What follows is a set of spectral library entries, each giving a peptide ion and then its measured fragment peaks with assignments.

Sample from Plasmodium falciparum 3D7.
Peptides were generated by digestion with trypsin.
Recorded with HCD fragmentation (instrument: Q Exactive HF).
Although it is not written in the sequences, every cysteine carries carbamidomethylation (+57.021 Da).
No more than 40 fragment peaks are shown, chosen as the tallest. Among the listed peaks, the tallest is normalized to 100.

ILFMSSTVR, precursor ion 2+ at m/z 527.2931
84.045 3
84.081 7
86.097 100 immonium L/I
102.055 2
107.050 3
109.029 8
110.071 4
120.081 21 immonium F
127.039 3
129.102 6
130.086 3
136.075 9
147.113 3
169.133 3
173.129 2 int(TV-CO)
175.119 10 y1
199.180 44 a2
201.123 3 int(TV)
203.118 7
226.118 2
227.175 21 b2
233.163 4 int(LF-CO)
237.123 4
251.122 6
261.159 3 int(LF)
274.019 6
305.126 5
306.997 3
377.148 36
407.020 3
410.718 2
413.125 4
462.265 4 y4
467.040 19
470.197 3
549.298 23 y5
680.340 20 y6
791.280 2
827.407 47 y7
940.493 9 y8
Est. probability: 99%

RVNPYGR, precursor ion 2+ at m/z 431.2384
60.056 22
70.066 100 immonium P
72.081 14 immonium V
84.081 15
86.097 13
91.058 6
98.985 12
110.071 10
112.087 34 immonium R-NH3
115.087 14
116.071 10
129.102 18
136.076 9 immonium Y
140.082 6
157.109 10 y1-H2O
158.092 21 y1-NH3
169.133 12
175.119 38 y1
197.128 7
211.155 30
215.115 10 y2-NH3
220.664 25
233.129 8
239.150 10 b2-NH3
288.203 7
353.192 17
361.025 9
370.220 47 b3
422.724 52 parent-NH3²⁺
475.230 6 y4-NH3
492.258 20 y4
589.273 7 y5-NH3
602.341 14 a5
606.298 24 y5
630.335 7 b5
659.362 6 a6
687.352 9 b6
688.343 6 y6-NH3
705.368 17 y6
715.353 6
Est. probability: 99%

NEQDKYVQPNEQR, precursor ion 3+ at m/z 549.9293
115.087 7
116.071 8
120.081 12
129.066 10
129.103 64
130.087 8
136.076 60 immonium Y
147.113 11
155.081 7
159.076 7
171.076 8
175.120 21 y1
178.054 9
181.061 8
181.097 8
199.071 12
210.025 8
212.102 7
216.097 14 a2
219.686 100
226.081 9 b2-H2O
226.119 15
237.133 6
239.094 20
244.093 8 b2
303.176 12 y2
414.235 8
422.167 7
432.215 6 y3
533.178 22
546.258 8 y4
643.318 59 y5
664.366 9
714.364 7
754.346 12 y6-NH3
771.372 9 y6
778.331 7 b6
870.435 9 y7
924.504 18
1033.506 7 y8
Est. probability: 99%

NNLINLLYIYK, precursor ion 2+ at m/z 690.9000
107.050 12
120.081 13
129.102 15 y1-H2O
130.086 13 y1-NH3
136.076 23 immonium Y
147.113 23 y1
173.093 10
184.072 28
195.040 12
200.140 15 int(NL-CO)
201.099 9 a2
212.067 36 b2-NH3
219.694 55
219.720 9
228.135 27 int(NL)
229.093 100 b2
249.160 10 int(LY-CO)
277.156 15 int(LY)
297.155 11
310.176 38 y2
325.150 19 b3-NH3
341.219 53 int(NLI)
342.178 51 b3
390.239 14 int(LLY)
423.262 17 y3
454.304 14 int(LINL)
504.283 29 int(NLLY)
510.086 19
520.118 13
555.275 12
586.326 25 y4
617.364 13
626.739 13
644.737 14
654.718 23
662.743 10
672.728 25
699.405 11 y5
926.537 18 y7
1039.619 15 y8
Est. probability: 99%

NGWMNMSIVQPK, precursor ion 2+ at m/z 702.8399
102.055 7
104.053 7 immonium M
106.065 10
110.072 9
120.081 8
129.102 17 y1-H2O
130.086 9 y1-NH3
132.081 5
136.075 10
147.113 15 y1
159.091 100 immonium W
172.071 12 b2
199.180 7
201.122 6 int(SI)
226.154 7 y2-H2O
228.133 7 int(VQ)
244.107 8 int(GW)
244.165 44 y2
246.090 10 int(MN)
279.085 11
307.109 6
313.129 8
315.111 6
324.136 25
333.085 8
341.123 10 b3-NH3
354.213 15 y3-H2O
355.196 21 y3-NH3
358.150 43 b3
361.083 8
372.222 8 y3
378.109 7
428.194 11
471.291 11 y4
569.187 6
589.266 9
671.410 15 y6
802.461 7
916.491 16 y8
1047.533 14 y9
Est. probability: 99%

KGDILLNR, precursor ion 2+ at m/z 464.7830
70.066 7
72.082 4
84.081 100 immonium K-NH3
86.097 20 immonium L/I
87.056 4 immonium N
88.040 4 immonium D
101.108 5 a1
110.072 4
112.087 3 immonium R-NH3
115.051 3
120.081 44
129.103 37
130.087 4
136.076 10
147.113 4
158.092 4 y1-NH3
169.098 4 b2-NH3
175.119 15 y1
178.053 5
220.192 10
272.136 4 y2-NH3
284.124 4 b3-NH3
286.141 4 int(GDI)
301.151 4 b3
319.173 6
361.028 6
402.246 8 y3
456.272 6 parent-NH3²⁺
494.211 4
515.330 13 y4
523.244 7
551.233 14
580.284 3
628.415 16 y5
637.309 4
652.302 4
670.308 4
694.326 6
743.439 7 y6
800.463 32 y7
Est. probability: 99%